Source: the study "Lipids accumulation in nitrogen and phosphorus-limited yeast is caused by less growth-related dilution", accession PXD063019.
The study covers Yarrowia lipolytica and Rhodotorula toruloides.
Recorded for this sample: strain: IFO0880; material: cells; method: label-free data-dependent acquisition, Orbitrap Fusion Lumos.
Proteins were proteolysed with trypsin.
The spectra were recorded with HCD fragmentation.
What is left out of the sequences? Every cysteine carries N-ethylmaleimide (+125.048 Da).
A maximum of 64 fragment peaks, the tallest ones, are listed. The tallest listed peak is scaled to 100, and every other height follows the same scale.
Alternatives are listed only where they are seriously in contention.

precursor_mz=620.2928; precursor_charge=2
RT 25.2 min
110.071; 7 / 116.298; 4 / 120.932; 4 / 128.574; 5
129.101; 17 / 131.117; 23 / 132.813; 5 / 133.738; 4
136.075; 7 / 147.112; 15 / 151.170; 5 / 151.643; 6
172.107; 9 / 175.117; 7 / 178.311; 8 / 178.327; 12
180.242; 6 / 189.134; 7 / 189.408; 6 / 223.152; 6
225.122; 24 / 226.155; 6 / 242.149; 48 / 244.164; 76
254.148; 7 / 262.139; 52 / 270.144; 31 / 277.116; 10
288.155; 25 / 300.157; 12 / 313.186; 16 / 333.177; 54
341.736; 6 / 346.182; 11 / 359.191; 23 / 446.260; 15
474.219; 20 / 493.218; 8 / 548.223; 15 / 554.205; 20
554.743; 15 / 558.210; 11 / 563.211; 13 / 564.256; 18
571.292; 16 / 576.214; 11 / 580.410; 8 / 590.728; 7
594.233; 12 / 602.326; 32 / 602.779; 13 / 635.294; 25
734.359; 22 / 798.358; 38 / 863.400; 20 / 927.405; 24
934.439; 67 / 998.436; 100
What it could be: {"LQAEYAAM(ox)GGGR": "high"}
PTMs: oxidation on M8
Theoretical neutral mass: 1238.5714 Da
Precursor error: -0.3 ppm
Bonds covered: 8 of 11
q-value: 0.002
Precursor neutral mass: 1238.571 Da
Order not shown by the fragments: L1-Q2
Matched peaks: 175.117 is y1 +R; 346.182 is y4 +GGG; 493.218 is y5 +M(ox); 564.256 is y6 +A; 635.294 is y7 +A; 798.358 is y8 +Y; 927.405 is y9 +E; 998.436 is y10 +A; 242.149 is b2 +LQ; 313.186 is b3 +A; 571.292 is y7-64; 734.359 is y8-64; 863.400 is y9-64; 934.439 is y10-64; 554.743 is y11-18^2; 225.122 is b2-17; 136.075 is imm Y